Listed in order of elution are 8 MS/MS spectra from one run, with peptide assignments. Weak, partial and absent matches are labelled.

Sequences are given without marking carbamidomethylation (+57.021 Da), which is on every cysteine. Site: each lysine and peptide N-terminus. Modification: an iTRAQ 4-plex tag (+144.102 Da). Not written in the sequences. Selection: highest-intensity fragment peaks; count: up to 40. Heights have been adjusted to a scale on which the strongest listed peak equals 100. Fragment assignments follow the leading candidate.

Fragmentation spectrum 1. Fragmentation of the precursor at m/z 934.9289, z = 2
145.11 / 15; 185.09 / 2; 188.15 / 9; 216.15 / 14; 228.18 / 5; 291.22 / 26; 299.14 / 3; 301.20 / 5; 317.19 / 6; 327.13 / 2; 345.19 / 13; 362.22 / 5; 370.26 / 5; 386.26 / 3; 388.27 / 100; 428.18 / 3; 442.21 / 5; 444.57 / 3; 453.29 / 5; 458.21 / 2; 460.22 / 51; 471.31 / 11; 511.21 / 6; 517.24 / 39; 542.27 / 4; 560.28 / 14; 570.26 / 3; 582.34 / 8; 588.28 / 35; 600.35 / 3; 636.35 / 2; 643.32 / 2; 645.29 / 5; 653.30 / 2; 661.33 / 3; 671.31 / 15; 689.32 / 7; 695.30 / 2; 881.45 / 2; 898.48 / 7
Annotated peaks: y1 +K (291.22) | y2 +P (388.27) | b1 +A (216.15) | b2 +E (345.19) | b3 +D (460.22) | b4 +G (517.24) | b5 +A (588.28) | b6 +T (689.32) | y2-H2O (370.26) | y3-H3PO4 (471.31) | y4-H3PO4 (600.35) | y7-H3PO4 (898.48) | b3-H2O (442.21) | b5-H2O (570.26) | b6-H2O (671.31) | a1 (188.15) | a2 (317.19) | a5 (560.28) | a6 (661.33) | int PS (185.09) | int PSN (299.14) | int PSNE (428.18) | whole tag (145.11)
Putative peptide: AEDGATPSPSNET[Phospho]PK (highly likely)
Share of listed intensity explained: 86%; Protein match: Myristoylated alanine-rich C-kinase substrate (MARCKS, P29966); Organism: Homo sapiens; Observed mass: 1867.843 Da

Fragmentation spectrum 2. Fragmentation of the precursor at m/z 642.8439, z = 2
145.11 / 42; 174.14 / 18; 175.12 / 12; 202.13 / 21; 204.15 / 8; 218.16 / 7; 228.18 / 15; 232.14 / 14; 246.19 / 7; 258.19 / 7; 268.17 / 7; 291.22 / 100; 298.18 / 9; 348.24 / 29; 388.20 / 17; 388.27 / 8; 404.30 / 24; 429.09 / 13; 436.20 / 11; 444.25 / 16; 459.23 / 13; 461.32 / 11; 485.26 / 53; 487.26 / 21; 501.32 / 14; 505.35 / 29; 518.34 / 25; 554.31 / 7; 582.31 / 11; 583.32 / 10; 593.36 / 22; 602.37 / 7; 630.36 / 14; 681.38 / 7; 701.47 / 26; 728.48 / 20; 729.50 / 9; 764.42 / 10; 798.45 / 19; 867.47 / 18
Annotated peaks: y1 +K (291.22) | y2 +G (348.24) | y3 +L (461.32) | y4 +G (518.34) | y6 +PL (728.48) | b1 +S (232.14) | y4-NH3 (501.32) | b3-H3PO4 (388.20) | b4-H3PO4 (459.23) | a1 (204.15) | int PLG (268.17) | whole tag (145.11)
Putative peptide: SSS[Phospho]APLGLGK (more likely than not); SS[Phospho]SAPLGLGK (less likely)
The fragments leave the site open.
Protein match: Fibrosin-1-like protein (FBRSL1, Q9HCM7); Organism: Homo sapiens; Observed mass: 1283.673 Da

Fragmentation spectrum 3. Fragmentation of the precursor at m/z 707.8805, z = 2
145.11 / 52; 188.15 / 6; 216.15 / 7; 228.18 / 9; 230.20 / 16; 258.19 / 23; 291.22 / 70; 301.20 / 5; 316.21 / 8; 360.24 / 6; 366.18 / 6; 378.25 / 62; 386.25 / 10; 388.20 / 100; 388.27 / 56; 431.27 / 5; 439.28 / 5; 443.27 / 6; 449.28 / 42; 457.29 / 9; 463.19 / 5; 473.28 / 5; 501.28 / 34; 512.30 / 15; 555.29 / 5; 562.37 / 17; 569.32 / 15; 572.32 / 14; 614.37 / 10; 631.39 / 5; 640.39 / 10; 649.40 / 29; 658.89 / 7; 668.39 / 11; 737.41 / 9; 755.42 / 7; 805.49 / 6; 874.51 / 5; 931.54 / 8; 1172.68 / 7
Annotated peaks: y1 +K (291.22) | y2 +S (378.25) | y3 +A (449.28) | y4 +L (562.37) | y5 +S (649.40) | y7 +GV (805.49) | b1 +L (258.19) | b2 +Q (386.25) | b3 +G (443.27) | y2-H2O (360.24) | y3-H2O (431.27) | y5-H2O (631.39) | y8-H3PO4 (874.51) | y9-H3PO4 (931.54) | b4-H3PO4 (512.30) | b5-H3PO4 (569.32) | b6-H3PO4 (668.39) | b7-H3PO4 (755.42) | a1 (230.20) | precursor-H3PO4²⁺ (658.89)
Putative peptide: LQGS[Phospho]GVSLASK (almost certain)
Share of listed intensity explained: 50%; Protein match: Neuroblast differentiation-associated protein AHNAK (AHNAK, Q09666); Organism: Homo sapiens; Observed mass: 1413.746 Da

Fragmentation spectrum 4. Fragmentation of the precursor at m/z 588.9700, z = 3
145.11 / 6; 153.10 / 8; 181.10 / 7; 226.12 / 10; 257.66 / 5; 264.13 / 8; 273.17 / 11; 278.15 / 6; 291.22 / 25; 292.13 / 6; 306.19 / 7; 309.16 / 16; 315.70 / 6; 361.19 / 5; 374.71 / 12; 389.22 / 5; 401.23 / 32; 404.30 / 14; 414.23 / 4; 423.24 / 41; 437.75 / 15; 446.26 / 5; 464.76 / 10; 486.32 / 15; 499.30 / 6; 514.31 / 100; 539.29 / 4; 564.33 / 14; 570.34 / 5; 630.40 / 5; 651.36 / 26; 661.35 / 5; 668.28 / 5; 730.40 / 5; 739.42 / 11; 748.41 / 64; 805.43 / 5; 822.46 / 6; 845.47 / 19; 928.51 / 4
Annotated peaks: y1 +K (291.22) | y2 +L (404.30) | y3 +C (564.33) | y4 +S (651.36) | y5 +P (748.41) | y5²⁺ (374.71) | y6 +P (845.47) | y6²⁺ (423.24) | b1 +Q (273.17) | b2 +Q (401.23) | b3 +L (514.31) | b5 +PQ (739.42) | y5-H2O (730.40) | y6-H2O²⁺ (414.23) | y7-H3PO4 (928.51) | y7-H3PO4²⁺ (464.76) | b6-H3PO4 (822.46) | a3 (486.32) | int PQ (226.12) | whole tag (145.11)
Putative peptide: QQLPQT[Phospho]PPSCLK (almost certain)
Share of listed intensity explained: 76%; Protein match: pre-rRNA 2'-O-ribose RNA methyltransferase FTSJ3 (FTSJ3, Q8IY81); Organism: Homo sapiens; Observed mass: 1763.888 Da

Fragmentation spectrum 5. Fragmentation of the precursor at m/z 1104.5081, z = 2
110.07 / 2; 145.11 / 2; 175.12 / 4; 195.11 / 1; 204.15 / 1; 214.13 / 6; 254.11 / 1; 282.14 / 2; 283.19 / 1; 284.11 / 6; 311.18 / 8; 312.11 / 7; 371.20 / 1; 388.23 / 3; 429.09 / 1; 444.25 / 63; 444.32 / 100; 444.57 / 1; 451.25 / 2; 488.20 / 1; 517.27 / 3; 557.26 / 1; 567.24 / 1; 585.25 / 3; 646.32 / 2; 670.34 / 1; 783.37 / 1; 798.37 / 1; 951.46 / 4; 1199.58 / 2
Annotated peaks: y1 +R (175.12) | y3 +NV (388.23) | y4 +E (517.27) | y5 +E (646.32) | y6 +H (783.37) | y8 +PA (951.46) | y10 +FT (1199.58) | b1 +S[Phospho] (312.11) | y3-NH3 (371.20) | b2-H3PO4 (311.18) | b3-H2O (488.20) | b7-H3PO4 (798.37) | a1 (284.11) | H immonium (110.07) | whole tag (145.11)
Putative peptide: S[Phospho]PPSSSEIFTPAHEENVR (almost certain)
Share of listed intensity explained: 20%; Protein match: Mapk-regulated corepressor-interacting protein 1 (MCRIP1, C9JLW8); Organism: Homo sapiens; Observed mass: 2207.002 Da

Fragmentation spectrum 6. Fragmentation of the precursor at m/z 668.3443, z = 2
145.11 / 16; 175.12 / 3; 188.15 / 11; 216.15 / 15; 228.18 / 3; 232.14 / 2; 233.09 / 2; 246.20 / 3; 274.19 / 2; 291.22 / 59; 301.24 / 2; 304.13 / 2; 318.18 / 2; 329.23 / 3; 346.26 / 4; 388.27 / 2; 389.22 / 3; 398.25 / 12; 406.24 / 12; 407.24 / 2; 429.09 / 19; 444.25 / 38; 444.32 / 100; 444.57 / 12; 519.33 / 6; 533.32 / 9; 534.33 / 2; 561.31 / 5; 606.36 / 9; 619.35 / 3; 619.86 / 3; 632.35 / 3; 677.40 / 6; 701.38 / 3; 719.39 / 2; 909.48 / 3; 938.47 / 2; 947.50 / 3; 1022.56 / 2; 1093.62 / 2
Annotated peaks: y1 +K (291.22) | y2 +D (406.24) | y3 +L (519.33) | y4 +S (606.36) | y5 +A (677.40) | b1 +A (216.15) | b2 +L (329.23) | y1-NH3 (274.19) | y2-NH3 (389.22) | y7-H3PO4 (909.48) | y8-H3PO4 (1022.56) | b3-H3PO4 (398.25) | b4-H3PO4 (561.31) | b5-H3PO4 (632.35) | b6-H3PO4 (719.39) | b8-H3PO4 (947.50) | a1 (188.15) | a2 (301.24) | precursor-H3PO4²⁺ (619.35) | whole tag (145.11) | precursor-H3PO4²⁺ M+1 (619.86)
Putative peptide: ALS[Phospho]YASLDK (almost certain)
Share of listed intensity explained: 46%; Protein match: Rapamycin-insensitive companion of mTOR (RICTOR, Q6R327); Organism: Homo sapiens; Observed mass: 1334.674 Da

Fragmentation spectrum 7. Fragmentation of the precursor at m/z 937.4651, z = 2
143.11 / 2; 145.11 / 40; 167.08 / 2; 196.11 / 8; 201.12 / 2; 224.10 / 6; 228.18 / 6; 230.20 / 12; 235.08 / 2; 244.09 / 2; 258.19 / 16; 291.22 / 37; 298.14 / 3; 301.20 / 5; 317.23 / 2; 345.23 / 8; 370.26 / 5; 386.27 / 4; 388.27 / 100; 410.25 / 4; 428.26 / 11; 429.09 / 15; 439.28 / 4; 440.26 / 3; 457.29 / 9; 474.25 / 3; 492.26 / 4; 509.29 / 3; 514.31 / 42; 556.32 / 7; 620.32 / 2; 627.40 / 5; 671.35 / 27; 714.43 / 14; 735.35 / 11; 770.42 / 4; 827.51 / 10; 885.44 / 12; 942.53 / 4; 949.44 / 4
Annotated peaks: y1 +K (291.22) | y2 +P (388.27) | b1 +I (258.19) | b2 +S (345.23) | b3 +M[Oxidation] (492.26) | b4 +Q (620.32) | b5 +D (735.35) | b7 +VD (949.44) | y2-H2O (370.26) | y3-H3PO4 (457.29) | y4-H3PO4 (514.31) | y5-H3PO4 (627.40) | y6-H3PO4 (714.43) | y7-H3PO4 (827.51) | y8-H3PO4 (942.53) | b3-CH4SO (428.26) | b3-H2O (474.25) | b4-CH4SO (556.32) | b5-CH4SO (671.35) | b6-CH4SO (770.42) | b7-CH4SO (885.44) | a1 (230.20) | a2 (317.23) | int LS (201.12) | int SM[Oxidation] (235.08) | int QD (244.09) | whole tag (145.11)
Putative peptide: ISM[Oxidation]QDVDLSLGS[Phospho]PK (almost certain)
Share of listed intensity explained: 86%; Protein match: Neuroblast differentiation-associated protein AHNAK (AHNAK, Q09666); Organism: Homo sapiens; Observed mass: 1872.916 Da

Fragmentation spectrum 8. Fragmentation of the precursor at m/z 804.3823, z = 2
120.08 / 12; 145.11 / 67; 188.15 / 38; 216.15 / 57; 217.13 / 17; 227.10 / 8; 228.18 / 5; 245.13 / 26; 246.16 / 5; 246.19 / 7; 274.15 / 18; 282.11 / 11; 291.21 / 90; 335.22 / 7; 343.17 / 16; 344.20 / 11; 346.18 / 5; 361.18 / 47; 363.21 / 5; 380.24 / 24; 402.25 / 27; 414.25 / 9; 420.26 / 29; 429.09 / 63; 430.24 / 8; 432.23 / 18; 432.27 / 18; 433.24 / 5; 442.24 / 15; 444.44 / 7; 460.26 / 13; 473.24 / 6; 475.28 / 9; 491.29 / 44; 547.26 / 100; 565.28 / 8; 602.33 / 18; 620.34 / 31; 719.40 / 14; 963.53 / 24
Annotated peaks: y1 +K (291.21) | y2 +E (420.26) | y3 +A (491.29) | y4 +E (620.34) | y5 +V (719.40) | y7 +PF (963.53) | b1 +A (216.15) | b2 +F (363.21) | y2-H2O (402.25) | y4-H2O (602.33) | b4-H3PO4 (547.26) | a1 (188.15) | a2 (335.22) | int PF-CO (217.13) | int PF (245.13) | int PFV (344.20) | int PFVE (473.24) | F immonium (120.08) | whole tag (145.11)
Putative peptide: AFS[Phospho]DPFVEAEK (almost certain)
Share of listed intensity explained: 66%; Protein match: Heat shock 70 kDa protein 4 (HSPA4, P34932); Organism: Homo sapiens; Observed mass: 1606.750 Da

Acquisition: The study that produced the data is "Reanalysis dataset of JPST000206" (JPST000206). organism=Homo sapiens. Experimental condition: strain: HCT116; material: cells; extract: IMAC phosphopeptide enrichment; itraq mix: metastatic clone (116, 117) and non-metastatic parent clone (114, 115). Protein cleavage by trypsin. Mass spectrometer used: LTQ Orbitrap Velos.